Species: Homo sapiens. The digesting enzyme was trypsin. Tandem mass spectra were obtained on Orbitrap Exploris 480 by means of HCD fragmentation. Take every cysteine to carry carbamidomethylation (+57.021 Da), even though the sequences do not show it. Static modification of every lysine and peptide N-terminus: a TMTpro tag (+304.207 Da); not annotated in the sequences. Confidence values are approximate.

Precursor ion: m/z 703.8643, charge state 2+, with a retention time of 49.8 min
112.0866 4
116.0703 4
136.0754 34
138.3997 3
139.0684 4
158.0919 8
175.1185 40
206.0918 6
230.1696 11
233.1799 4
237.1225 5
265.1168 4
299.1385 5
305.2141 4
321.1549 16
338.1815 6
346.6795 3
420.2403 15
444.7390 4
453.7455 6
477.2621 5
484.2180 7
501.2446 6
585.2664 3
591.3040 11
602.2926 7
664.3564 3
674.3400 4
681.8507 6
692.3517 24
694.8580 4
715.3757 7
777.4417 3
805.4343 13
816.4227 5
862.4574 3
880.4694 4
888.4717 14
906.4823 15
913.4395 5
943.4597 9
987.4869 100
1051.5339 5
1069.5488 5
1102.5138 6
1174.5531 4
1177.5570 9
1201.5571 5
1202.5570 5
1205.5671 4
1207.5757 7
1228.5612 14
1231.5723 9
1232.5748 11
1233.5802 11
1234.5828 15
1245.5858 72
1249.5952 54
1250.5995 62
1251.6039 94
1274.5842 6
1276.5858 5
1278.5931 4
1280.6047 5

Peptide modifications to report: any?
No modifications to list.

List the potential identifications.
DGNTLTYYR
Confidence: high, 99%

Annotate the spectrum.
112.0866 immonium R-NH3
136.0754 immonium Y
158.0919 y1-NH3
175.1185 y1
237.1225 internal TY-CO
265.1168 internal TY
305.2141 intact tag
321.1549 y2-NH3
338.1815 y2
420.2403 b1
477.2621 b2
484.2180 y3-NH3
501.2446 y3
585.2664 y4-NH3
591.3040 b3
602.2926 y4
664.3564 a4
674.3400 b4-H2O
692.3517 b4
694.8580 prec-H2O++
715.3757 y5
777.4417 a5
805.4343 b5
816.4227 y6
888.4717 b6-H2O
906.4823 b6
913.4395 y7-NH3
987.4869 y8
1051.5339 b7-H2O
1069.5488 b7